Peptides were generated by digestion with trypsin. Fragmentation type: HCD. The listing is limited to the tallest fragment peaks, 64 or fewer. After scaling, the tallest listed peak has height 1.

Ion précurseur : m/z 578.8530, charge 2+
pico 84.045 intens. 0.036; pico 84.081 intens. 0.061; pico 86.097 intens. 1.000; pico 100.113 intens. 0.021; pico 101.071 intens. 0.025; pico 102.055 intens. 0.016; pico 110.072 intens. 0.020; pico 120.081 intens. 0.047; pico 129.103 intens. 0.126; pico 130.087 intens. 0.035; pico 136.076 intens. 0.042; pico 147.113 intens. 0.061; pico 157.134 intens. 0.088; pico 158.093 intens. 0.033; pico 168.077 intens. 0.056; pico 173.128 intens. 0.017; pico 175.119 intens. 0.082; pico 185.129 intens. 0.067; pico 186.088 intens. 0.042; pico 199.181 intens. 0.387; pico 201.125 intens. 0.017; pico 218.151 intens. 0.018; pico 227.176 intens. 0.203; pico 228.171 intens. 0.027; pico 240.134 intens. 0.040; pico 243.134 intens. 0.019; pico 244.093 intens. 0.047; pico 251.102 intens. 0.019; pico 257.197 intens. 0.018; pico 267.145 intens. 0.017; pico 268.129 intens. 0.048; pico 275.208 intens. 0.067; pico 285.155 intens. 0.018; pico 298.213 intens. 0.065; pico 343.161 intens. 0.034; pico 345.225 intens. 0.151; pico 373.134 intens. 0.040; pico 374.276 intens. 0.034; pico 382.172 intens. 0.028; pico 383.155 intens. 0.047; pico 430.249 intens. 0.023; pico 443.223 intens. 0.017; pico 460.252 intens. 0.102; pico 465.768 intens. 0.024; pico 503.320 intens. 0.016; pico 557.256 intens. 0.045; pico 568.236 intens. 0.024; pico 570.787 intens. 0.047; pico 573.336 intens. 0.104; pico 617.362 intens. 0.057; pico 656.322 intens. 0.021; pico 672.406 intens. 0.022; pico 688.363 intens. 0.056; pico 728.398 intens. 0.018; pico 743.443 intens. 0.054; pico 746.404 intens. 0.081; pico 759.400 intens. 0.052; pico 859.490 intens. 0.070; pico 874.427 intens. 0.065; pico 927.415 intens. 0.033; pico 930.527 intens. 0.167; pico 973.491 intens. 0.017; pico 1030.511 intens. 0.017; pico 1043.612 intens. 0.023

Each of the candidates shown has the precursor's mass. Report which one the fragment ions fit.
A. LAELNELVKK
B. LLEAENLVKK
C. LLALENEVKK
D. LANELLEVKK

LLALENEVKK, option C. Totals of matched b and y ions: 5 for A, 7 for B, 13 for C and 6 for D.

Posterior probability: 0.99
Explained peaks:
y1 147.113
y2 275.208
y3 374.276
y4 503.320
y5 617.362
y6 746.404
y7 859.490
y7^2 430.249
y8 930.527
y8^2 465.768
y9 1043.612
b2 227.176
b3 298.213
y1-H2O 129.103
y1-NH3 130.087
y2-H2O 257.197
y6-H2O 728.398
a2 199.181
internal LA-CO 157.134
internal LA 185.129
internal VK 228.171
internal LE 243.134
internal EN 244.093
internal NEV 343.161
internal ENE 373.134
immonium E-H2O 84.045
immonium K-NH3 84.081
immonium L/I 86.097
immonium E 102.055